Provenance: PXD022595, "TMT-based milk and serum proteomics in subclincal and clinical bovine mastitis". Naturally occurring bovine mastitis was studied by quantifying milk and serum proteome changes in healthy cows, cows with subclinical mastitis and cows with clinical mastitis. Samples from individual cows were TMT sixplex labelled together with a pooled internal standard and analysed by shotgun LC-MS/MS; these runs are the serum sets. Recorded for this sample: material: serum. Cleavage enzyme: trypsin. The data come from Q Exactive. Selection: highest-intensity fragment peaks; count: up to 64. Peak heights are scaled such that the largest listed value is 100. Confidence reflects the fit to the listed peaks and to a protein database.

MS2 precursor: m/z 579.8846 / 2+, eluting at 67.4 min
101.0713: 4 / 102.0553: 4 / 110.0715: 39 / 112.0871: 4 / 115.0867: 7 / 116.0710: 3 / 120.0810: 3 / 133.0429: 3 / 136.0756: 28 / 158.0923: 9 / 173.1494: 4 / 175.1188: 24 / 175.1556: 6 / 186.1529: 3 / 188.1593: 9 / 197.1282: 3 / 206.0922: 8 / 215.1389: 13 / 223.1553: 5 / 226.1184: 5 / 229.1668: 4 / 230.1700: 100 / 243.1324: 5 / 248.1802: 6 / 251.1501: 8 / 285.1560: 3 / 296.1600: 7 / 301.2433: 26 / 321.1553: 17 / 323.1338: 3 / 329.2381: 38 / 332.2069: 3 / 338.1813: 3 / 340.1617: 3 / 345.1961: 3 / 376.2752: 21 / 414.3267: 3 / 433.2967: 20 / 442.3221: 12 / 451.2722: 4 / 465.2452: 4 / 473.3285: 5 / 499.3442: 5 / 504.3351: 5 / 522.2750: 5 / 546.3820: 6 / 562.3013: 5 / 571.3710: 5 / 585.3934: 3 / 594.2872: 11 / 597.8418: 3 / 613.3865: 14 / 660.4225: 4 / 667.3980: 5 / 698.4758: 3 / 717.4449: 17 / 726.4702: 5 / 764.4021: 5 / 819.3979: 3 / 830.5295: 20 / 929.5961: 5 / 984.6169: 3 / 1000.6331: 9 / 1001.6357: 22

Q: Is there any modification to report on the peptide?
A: Yes, this peptide has a TMT 6/10/11-plex tag on the N-terminus and a TMT 6/10/11-plex tag on K7.

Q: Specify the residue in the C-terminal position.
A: That is lysine (K).

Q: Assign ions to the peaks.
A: 230.1700 [intact tag], 285.1560 [internal IGN], 301.2433 [a1], 329.2381 [b1], 376.2752 [y1], 414.3267 [a2], 433.2967 [y2], 442.3221 [b2], 499.3442 [b3], 546.3820 [y3], 571.3710 [prec-NH3++], 585.3934 [a4], 613.3865 [b4], 660.4225 [y4], 698.4758 [a5], 717.4449 [y5], 726.4702 [b5], 830.5295 [y6]

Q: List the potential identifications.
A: (+229.16)-VIGNIGK(+229.16), probability 99%

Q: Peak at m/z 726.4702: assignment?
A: What appears at m/z 726.4702 is b5, namely the first 5 residues (VIGNI), charge 1+.

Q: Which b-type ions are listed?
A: b1, b2, b3, b4 and b5.

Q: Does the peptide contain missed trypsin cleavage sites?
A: No site was missed.